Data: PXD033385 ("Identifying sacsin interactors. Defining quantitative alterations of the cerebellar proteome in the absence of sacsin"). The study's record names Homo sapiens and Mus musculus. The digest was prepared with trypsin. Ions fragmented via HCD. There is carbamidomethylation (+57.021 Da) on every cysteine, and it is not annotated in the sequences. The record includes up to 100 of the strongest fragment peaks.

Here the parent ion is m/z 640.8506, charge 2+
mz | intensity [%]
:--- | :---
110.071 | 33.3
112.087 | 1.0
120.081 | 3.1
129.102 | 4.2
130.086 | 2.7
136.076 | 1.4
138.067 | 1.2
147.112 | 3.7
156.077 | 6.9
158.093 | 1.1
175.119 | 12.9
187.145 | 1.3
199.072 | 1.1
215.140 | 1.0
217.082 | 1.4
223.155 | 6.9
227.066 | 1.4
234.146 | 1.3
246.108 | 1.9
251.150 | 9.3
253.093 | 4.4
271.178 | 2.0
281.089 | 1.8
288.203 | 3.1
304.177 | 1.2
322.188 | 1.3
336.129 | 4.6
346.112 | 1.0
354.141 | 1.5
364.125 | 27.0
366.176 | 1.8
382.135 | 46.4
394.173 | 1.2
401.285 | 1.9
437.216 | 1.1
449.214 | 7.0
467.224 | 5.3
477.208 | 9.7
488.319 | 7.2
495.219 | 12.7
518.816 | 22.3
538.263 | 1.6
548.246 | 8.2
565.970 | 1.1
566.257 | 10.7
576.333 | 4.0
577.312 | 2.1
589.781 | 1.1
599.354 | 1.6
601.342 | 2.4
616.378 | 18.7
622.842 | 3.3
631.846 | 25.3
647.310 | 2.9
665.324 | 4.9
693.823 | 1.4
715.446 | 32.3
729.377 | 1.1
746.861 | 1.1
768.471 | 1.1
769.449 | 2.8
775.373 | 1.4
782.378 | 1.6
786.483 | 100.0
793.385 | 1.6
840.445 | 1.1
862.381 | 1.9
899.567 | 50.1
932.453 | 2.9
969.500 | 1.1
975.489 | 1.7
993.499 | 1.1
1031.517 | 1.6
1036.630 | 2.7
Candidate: EDHLAVQSLIR
Certainty: 0.99
Modified residues: none; Precursor error: -1.4 ppm; Cleavages seen: 10 of 10; Neutral mass: 1279.687 Da; Peptide ends: one end was not made by the enzyme; Order not shown by the fragments: none
Identified fragments:
* 110.071 = imm. H
* 112.087 = imm. R-NH3
* 158.093 = y1-NH3
* 175.119 = y1
* 217.082 = a2
* 223.155 = HL-CO internal
* 227.066 = b2-H2O
* 251.150 = HL internal
* 253.093 = DH internal
* 271.178 = y2-NH3
* 288.203 = y2
* 322.188 = HLA internal
* 354.141 = a3
* 364.125 = b3-H2O
* 366.176 = DHL internal
* 382.135 = b3
* 401.285 = y3
* 437.216 = DHLA internal
* 467.224 = a4
* 477.208 = b4-H2O
* 488.319 = y4
* 495.219 = b4
* 518.816 = y9++
* 538.263 = a5
* 548.246 = b5-H2O
* 566.257 = b5
* 576.333 = y10++
* 599.354 = y5-NH3
* 616.378 = y5
* 631.846 = prec-H2O++
* 647.310 = b6-H2O
* 665.324 = b6
* 715.446 = y6
* 768.471 = y7-H2O
* 769.449 = y7-NH3
* 775.373 = b7-H2O
* 786.483 = y7
* 793.385 = b7
* 899.567 = y8
* 975.489 = b9-H2O
* 993.499 = b9
* 1036.630 = y9